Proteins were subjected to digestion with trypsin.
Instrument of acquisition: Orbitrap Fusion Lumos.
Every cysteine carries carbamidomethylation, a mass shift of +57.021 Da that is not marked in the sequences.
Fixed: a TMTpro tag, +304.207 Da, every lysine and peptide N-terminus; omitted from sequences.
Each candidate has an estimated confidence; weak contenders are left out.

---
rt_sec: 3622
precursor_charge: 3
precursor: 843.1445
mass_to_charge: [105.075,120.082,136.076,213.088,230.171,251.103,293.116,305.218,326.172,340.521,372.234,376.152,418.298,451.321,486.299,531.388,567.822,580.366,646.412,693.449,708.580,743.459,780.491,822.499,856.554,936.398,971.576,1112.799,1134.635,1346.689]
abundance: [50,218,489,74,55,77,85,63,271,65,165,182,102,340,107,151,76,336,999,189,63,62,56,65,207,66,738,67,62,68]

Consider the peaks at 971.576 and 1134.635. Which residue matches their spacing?
The interval measures 163.059 and matches tyrosine (Y), residue mass 163.063.

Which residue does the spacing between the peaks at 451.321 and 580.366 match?
The peaks are 129.045 apart, matching glutamate (E) with residue mass 129.043.

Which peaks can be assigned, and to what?
mz,ion
451.321,y1 +K
580.366,y2 +E
693.449,y3 +L
822.499,y4 +E
418.298,b1 +L
531.388,b2 +L
646.412,b3 +D
743.459,b4 +P
856.554,b5 +L
971.576,b6 +D
1134.635,b7 +Y
213.088,DP internal
293.116,YE internal
326.172,LDP internal
136.076,Y immonium
305.218,tag ion

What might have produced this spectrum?
#1 LLDPLDYETVIEELEK [99%]

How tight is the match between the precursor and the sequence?
Calc. m/z 843.1395, error +6.0 ppm.